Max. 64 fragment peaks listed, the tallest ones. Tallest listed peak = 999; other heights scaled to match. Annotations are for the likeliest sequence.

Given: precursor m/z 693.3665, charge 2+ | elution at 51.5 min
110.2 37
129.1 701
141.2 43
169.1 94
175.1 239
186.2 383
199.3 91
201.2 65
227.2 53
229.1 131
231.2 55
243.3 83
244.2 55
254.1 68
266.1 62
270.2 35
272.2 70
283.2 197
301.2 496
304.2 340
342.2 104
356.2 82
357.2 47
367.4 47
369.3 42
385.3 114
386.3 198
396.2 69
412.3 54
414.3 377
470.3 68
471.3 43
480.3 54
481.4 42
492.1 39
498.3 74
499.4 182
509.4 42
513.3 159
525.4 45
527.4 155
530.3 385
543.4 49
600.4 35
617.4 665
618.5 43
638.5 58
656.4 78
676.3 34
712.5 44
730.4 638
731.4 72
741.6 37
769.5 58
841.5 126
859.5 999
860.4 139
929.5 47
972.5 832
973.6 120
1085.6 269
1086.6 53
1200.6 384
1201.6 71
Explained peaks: y1 +R at 175.1; y2 +E at 304.2; y4 +PE at 530.3; y5 +S at 617.4; y6 +L at 730.4; y7 +E at 859.5; y8 +L at 972.5; y9 +L at 1085.6; y9^2 at 543.4; y10 +D at 1200.6; b2 +GK at 186.2; b3 +D at 301.2; b4 +L at 414.3; b5 +L at 527.4; b6 +E at 656.4; b7 +L at 769.5; b7^2 at 385.3; y4-NH3 at 513.3; y6-H2O at 712.5; y7-H2O at 841.5; b2-NH3 at 169.1; b3-H2O at 283.2; b4-H2O at 396.2; b5-H2O at 509.4; b6-H2O at 638.5; a4 at 386.3; a5 at 499.4; a7 at 741.6; y5 isotope at 618.5; y6 isotope at 731.4; y7 isotope at 860.4; y8 isotope at 973.6; y9 isotope at 1086.6; y10 isotope at 1201.6
Assignment: GKDLLELSPEER
ID confidence: 0.99
PTMs: none; Formula: C59H100N16O22; Calculated monoisotopic mass: 1384.7198 Da; Bonds covered: 9 of 11; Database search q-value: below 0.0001; Precursor neutral mass: 1384.718 Da; Order taken from the database: G1-K2, P9-E10

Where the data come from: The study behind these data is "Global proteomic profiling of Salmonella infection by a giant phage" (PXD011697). Experimental condition: organism: Salmonella enterica serovar Typhimurium; material: cells; medium: M9CA medium with glucose. Cleaved with trypsin. The data come from Orbitrap Fusion Lumos. MS2 resolution: low (0.5 m/z tolerance).